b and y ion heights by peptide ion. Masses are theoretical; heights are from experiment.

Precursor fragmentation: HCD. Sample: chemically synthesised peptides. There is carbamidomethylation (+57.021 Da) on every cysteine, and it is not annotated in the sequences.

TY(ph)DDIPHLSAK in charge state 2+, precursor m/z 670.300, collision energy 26
'147.11','4.0' [y1]
'218.15','3.0' [y2]
'305.18','11.0' [y3]
'345.08','24.0' [b2]
'418.27','7.0' [y4]
'460.11','10.0' [b3]
'498.26','1.0' [y9++]
'555.32','5.0' [y5]
'561.73','1.0' [b9++]
'575.14','49.0' [b4]
'619.78','6.0' [y10++]
'652.38','100.0' [y6]
'688.22','19.0' [b5]
'765.46','10.0' [y7]
'880.49','8.0' [y8]
'922.33','5.0' [b7]
'995.52','24.0' [y9]
'1035.42','6.0' [b8]
'1122.45','2.0' [b9]
'1193.49','2.0' [b10]
'1238.55','1.0' [y10]

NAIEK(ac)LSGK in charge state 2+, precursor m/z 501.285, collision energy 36
'147.11','18.0' [y1]
'186.09','71.0' [b2]
'204.13','21.0' [y2]
'291.17','69.0' [y3]
'299.17','25.0' [b3]
'404.25','44.0' [y4]
'408.74','3.0' [y7++]
'574.36','42.0' [y5]
'703.40','100.0' [y6]
'816.48','63.0' [y7]
'887.52','8.0' [y8]

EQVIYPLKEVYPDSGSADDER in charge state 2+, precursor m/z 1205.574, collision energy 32
'175.12','16.0' [y1]
'258.11','60.0' [b2]
'304.16','54.0' [y2]
'357.18','100.0' [b3]
'419.19','27.0' [y3]
'470.26','32.0' [b4]
'633.32','9.0' [b5]
'730.40','26.0' [b12++]
'749.31','8.0' [y7]
'784.35','6.0' [y14++]
'836.34','63.0' [y8]
'889.42','24.0' [y16++]
'951.36','8.0' [y9]
'970.95','22.0' [y17++]
'1027.49','7.0' [y18++]
'1048.42','77.0' [y10]
'1141.05','4.0' [y20++]
'1199.67','15.0' [b10]
'1211.48','36.0' [y11]
'1310.55','21.0' [y12]
'1362.73','5.0' [b11]
'1439.59','34.0' [y13]
'1567.69','16.0' [y14]
'1574.81','8.0' [b13]
'1680.77','8.0' [y15]
'1777.82','66.0' [y16]
'1940.89','14.0' [y17]

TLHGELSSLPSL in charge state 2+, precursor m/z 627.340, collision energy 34
'110.07','12.0' [H immonium]
'132.10','7.0' [y1]
'215.14','3.0' [b2]
'219.13','18.0' [y2]
'316.19','100.0' [y3]
'326.18','3.0' [b6++]
'352.20','17.0' [b3]
'409.22','6.0' [b4]
'429.27','2.0' [y4]
'538.26','16.0' [b5]
'651.35','13.0' [b6]
'738.38','7.0' [b7]
'825.41','8.0' [b8]
'902.48','1.0' [y9]
'938.49','4.0' [b9]

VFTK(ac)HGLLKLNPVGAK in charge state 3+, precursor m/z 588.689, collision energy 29
'147.11','11.0' [y1]
'218.15','3.0' [y2]
'247.14','21.0' [b2]
'275.17','16.0' [y3]
'348.19','3.0' [b3]
'413.76','6.0' [y8++]
'470.30','4.0' [y9++]
'471.29','22.0' [y5]
'555.36','9.0' [y11++]
'585.34','16.0' [y6]
'590.37','5.0' [b10++]
'623.89','40.0' [y12++]
'647.39','4.0' [b11++]
'655.36','1.0' [b5]
'695.91','4.0' [b12++]
'698.42','22.0' [y7]
'708.94','21.0' [y13++]
'712.38','2.0' [b6]
'745.45','1.0' [b13++]
'759.46','100.0' [y14++]
'809.48','3.0' [b15++]
'825.46','10.0' [b7]
'826.51','12.0' [y8]
'833.00','44.0' [y15++]
'938.55','6.0' [b8]
'1052.68','1.0' [y10]
'1066.64','1.0' [b9]
'1109.70','9.0' [y11]
'1246.76','4.0' [y12]

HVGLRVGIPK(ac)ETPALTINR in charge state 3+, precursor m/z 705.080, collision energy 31
'175.12','5.0' [y1]
'237.13','27.0' [b2]
'282.17','2.0' [b5++]
'289.16','1.0' [y2]
'360.22','2.0' [b7++]
'392.74','10.0' [y7++]
'402.25','1.0' [y3]
'416.76','9.0' [b8++]
'443.26','4.0' [y8++]
'465.29','4.0' [b9++]
'503.29','7.0' [y4]
'550.34','13.0' [b10++]
'614.86','17.0' [b11++]
'616.38','9.0' [y5]
'641.36','20.0' [y11++]
'665.39','11.0' [b12++]
'687.41','9.0' [y6]
'719.43','4.0' [b7]
'749.43','2.0' [b14++]
'784.47','56.0' [y7]
'832.52','31.0' [b8]
'854.00','2.0' [y15++]
'885.52','15.0' [y8]
'910.54','3.0' [y16++]
'939.05','100.0' [y17++]
'988.59','39.0' [y18++]
'1014.56','16.0' [y9]
'1099.67','2.0' [b10]
'1184.66','4.0' [y10]
'1228.72','4.0' [b11]
'1281.72','9.0' [y11]
'1329.76','3.0' [b12]

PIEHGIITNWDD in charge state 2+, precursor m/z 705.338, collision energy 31
'134.04','10.0' [y1]
'211.14','20.0' [b2]
'249.07','37.0' [y2]
'324.18','10.0' [b6++]
'340.19','14.0' [b3]
'380.72','7.0' [b7++]
'431.25','11.0' [b8++]
'435.15','24.0' [y3]
'477.25','29.0' [b4]
'488.27','15.0' [b9++]
'534.27','45.0' [b5]
'549.19','6.0' [y4]
'581.31','9.0' [b10++]
'638.82','5.0' [b11++]
'647.35','100.0' [b6]
'650.24','6.0' [y5]
'760.44','77.0' [b7]
'763.33','5.0' [y6]
'861.48','20.0' [b8]
'975.53','89.0' [b9]
'1161.61','10.0' [b10]

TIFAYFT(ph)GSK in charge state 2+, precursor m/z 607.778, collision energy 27
'215.14','43.0' [b2]
'291.17','5.0' [y3]
'362.21','12.0' [b3]
'433.24','3.0' [b4]
'500.71','11.0' [y8++]
'557.25','5.0' [y9++]
'619.25','7.0' [y5]
'782.31','30.0' [y6]
'853.35','31.0' [y7]
'1000.42','100.0' [y8]

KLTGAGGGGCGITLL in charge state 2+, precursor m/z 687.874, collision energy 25
'132.10','3.8' [y1]
'242.19','6.4' [b2]
'245.19','60.3' [y2]
'343.23','9.0' [b3]
'346.23','29.5' [y3]
'400.26','1.3' [b4]
'458.72','7.7' [b11++]
'471.29','14.1' [b5]
'515.26','20.5' [b12++]
'516.34','1.3' [y5]
'528.31','5.1' [b6]
'565.78','100.0' [b13++]
'585.34','3.8' [b7]
'622.33','44.9' [b14++]
'642.36','2.6' [b8]
'699.38','3.8' [b9]
'859.41','10.3' [b10]
'904.46','3.8' [y10]
'916.43','16.7' [b11]
'1029.51','65.4' [b12]
'1032.51','2.6' [y12]
'1130.56','47.4' [b13]
'1133.56','2.6' [y13]
'1243.65','5.1' [b14]

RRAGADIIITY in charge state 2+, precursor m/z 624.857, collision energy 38
'182.08','14.0' [y1]
'283.13','14.0' [y2]
'314.17','100.0' [b6++]
'370.71','29.0' [b7++]
'427.25','38.0' [b8++]
'483.80','12.0' [b9++]
'512.31','5.0' [b5]
'534.32','2.0' [b10++]
'627.33','8.0' [b6]
'740.42','7.0' [b7]
'853.50','9.0' [b8]
'966.58','1.0' [b9]

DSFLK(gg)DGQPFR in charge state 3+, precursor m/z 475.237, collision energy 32
'175.12','17.0' [y1]
'203.07','22.0' [b2]
'210.12','15.0' [y3++]
'322.19','11.0' [y2]
'350.13','4.0' [b3]
'419.24','100.0' [y3]
'481.25','13.0' [y7++]
'537.79','9.0' [y8++]
'547.30','4.0' [y4]
'604.32','23.0' [y5]
'611.32','1.0' [y9++]
'719.35','36.0' [y6]
'961.48','13.0' [y7]
'1074.57','1.0' [y8]